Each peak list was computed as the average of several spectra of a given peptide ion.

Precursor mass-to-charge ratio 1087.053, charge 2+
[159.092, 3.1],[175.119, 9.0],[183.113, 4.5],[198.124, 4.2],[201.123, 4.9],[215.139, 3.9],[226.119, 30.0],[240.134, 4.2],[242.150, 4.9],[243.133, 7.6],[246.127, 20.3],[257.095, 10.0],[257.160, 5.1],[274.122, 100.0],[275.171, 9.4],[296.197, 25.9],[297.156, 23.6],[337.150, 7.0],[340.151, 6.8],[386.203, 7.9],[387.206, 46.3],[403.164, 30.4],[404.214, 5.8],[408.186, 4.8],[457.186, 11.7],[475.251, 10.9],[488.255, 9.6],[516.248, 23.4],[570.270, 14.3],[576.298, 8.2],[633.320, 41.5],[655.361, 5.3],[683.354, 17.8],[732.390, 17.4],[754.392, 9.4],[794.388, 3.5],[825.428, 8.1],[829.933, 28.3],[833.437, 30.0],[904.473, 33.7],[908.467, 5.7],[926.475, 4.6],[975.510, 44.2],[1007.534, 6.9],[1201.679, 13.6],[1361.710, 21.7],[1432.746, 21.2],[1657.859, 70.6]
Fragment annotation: y2 275.171 | y3 404.214 | y4 475.251 | y5 576.298 | y6 633.320 | y7 732.390 | y8 833.437 | y9 904.473 | y10 975.510 | y10^2 488.255 | y12 1201.679 | y13 1361.710 | y14 1432.746 | y16 1657.859 | b2 274.122 | b3 387.206 | b4 516.248 | y2-H2O 257.160 | y3-H2O 386.203 | b7-H2O 794.388 | a2 246.127 | int. TV-H2O 183.113 | int. PQ-CO 198.124 | int. TV 201.123 | int. LE-CO 215.139 | int. PQ 226.119 | int. LE 243.133 | int. PQA 297.156 | int. C(cam)LE 403.164 | int. PQAC(cam) 457.186 | int. PQAC(cam)L 570.270 | int. PQAC(cam)LL 683.354
Top candidate: IC(cam)LEPQAC(cam)LLAATVGTAEQK, probability 0.99
Formula: C92H157N25O31S2; Intensity explained: 83%; Stretches of unproven order: I1-C2, P5-Q6, Q19-K20

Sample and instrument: Species of origin: Escherichia coli. Precursors were fragmented using HCD.